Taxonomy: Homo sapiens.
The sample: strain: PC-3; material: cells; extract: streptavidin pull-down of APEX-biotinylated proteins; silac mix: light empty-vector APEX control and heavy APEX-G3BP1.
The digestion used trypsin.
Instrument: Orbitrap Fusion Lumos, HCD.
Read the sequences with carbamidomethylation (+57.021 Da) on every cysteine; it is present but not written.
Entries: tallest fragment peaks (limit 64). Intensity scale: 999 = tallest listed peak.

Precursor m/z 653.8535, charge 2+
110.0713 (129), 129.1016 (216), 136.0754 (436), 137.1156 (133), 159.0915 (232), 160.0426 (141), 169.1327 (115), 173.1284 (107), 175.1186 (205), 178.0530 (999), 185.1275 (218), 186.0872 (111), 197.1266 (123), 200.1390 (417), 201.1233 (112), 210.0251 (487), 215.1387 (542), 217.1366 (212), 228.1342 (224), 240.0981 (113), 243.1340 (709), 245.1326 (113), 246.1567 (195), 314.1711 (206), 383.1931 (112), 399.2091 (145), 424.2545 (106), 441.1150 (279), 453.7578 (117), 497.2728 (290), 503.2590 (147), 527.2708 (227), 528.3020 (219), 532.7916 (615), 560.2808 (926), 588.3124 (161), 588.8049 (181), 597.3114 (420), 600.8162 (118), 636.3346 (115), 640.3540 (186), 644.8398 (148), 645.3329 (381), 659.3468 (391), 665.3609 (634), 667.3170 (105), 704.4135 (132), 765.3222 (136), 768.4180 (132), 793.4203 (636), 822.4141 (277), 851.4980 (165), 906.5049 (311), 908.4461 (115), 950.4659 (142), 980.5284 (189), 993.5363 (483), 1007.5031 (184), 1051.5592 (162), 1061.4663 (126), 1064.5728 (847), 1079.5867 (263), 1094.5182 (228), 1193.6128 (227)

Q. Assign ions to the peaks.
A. y1 (185.1275), y4 (528.3020), y5 (665.3609), y6 (793.4203), y7 (906.5049), y7 2+ (453.7578), y8 (993.5363), y8 2+ (497.2728), y9 (1064.5728), y9 2+ (532.7916), y10 (1193.6128), y10 2+ (597.3114), b2 (243.1340), b3 (314.1711), b8 (908.4461), y10-H2O 2+ (588.3124), b4-H2O (383.1931), a2 (215.1387), int SL-CO (173.1284), int SL (201.1233), imm H (110.0713)

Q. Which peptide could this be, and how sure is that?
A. {"IEASLQHEITR(+10.01)": "confident, 99%"}